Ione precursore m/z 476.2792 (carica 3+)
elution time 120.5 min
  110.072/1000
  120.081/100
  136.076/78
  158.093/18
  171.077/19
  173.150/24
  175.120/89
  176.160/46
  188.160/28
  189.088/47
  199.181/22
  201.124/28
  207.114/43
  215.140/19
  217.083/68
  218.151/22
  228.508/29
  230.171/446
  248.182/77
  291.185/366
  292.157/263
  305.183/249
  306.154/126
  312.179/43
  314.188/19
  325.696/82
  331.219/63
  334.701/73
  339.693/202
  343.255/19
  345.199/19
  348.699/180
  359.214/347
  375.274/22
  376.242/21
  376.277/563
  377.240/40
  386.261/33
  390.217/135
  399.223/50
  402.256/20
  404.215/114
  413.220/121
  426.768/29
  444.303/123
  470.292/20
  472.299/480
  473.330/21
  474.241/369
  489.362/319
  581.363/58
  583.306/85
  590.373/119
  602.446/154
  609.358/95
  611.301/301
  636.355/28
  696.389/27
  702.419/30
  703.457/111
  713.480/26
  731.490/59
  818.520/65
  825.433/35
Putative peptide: [TMT6plex]-EDHILDVK[TMT6plex]
Estimated probability: 95%
Monoisotopic mass: 1425.8233 Da; Precursor error: -5.3 ppm; Share of listed intensity explained: 45%; Backbone bonds with an ion: 6 of 7; Source protein: Dihydrolipoyl dehydrogenase, mitochondrial (LPD1, P09624); Position in protein: 161-168; Taxon: Saccharomyces cerevisiae
Assigned peaks: 110.07: immonium H; 230.17: tag ion; 306.15: b3++; 331.22: a1; 359.21: b1; 376.28: y1; 474.24: b2; 583.31: a3; 590.37: y3; 611.30: b3; 703.46: y4

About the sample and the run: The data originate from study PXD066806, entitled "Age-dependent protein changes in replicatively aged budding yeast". The material is from Saccharomyces cerevisiae. The study asks which nuclear proteins change in abundance in the earliest stages of replicative aging in budding yeast. Nuclei from young daughter cells (about 0-2 generations) and moderately aged mother cells (about 6-7 generations) from mini-chemostat aging devices were compared by TMT proteomics, with 5 biological replicates per group multiplexed together. Nuclei isolated with a kit, bead-beaten in urea buffer, reduced, alkylated, methanol/chloroform precipitated, trypsin digested, C18 desalted, TMT labelled and pooled; nano C18 LC, 2 h gradient, Q Exactive HF-X, HCD MS2. Conditions of this sample: strain: BY4743 (diploid); material: isolated nuclei. The proteins were cleaved with trypsin.